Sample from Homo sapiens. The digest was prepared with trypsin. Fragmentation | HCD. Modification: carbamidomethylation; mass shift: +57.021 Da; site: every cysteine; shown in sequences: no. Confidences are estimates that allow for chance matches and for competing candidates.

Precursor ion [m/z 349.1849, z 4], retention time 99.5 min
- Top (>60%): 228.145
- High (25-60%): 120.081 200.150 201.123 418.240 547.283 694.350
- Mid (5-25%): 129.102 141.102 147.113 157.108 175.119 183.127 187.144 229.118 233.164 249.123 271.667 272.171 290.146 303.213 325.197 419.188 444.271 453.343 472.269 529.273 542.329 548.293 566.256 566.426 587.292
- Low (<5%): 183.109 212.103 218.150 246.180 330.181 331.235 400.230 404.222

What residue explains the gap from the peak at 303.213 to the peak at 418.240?
The spacing of 115.027 matches asparagine (N) with deamidation, whose residue mass is 115.027.

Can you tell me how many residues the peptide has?
Number of residues: 11.

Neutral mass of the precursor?
By the relation M = (m/z − 1.00728) × 4, M is 1392.710 Da.

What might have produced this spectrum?
1. RAPFDLFEN[Deamidated]RK | confident, 99%

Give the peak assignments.
Imm-F = 120.081 | y1-H2O = 129.102 | y1 = 147.113 | a2 = 200.150 | int(DL-CO) = 201.123 | b2 = 228.145 | int(DL) = 229.118 | y2 = 303.213 | b3 = 325.197 | y3-H2O = 400.230 | y6(2+) = 404.222 | y3 = 418.240 | a4 = 444.271 | b4 = 472.269 | y4-H2O = 529.273 | y4 = 547.283 | b5 = 587.292 | y5 = 694.350

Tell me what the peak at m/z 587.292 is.
The signal at m/z 587.292 corresponds to b5, namely the first 5 residues (RAPFD), charge 1+.

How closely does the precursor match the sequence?
Expected m/z 349.1860; deviation -3.2 ppm.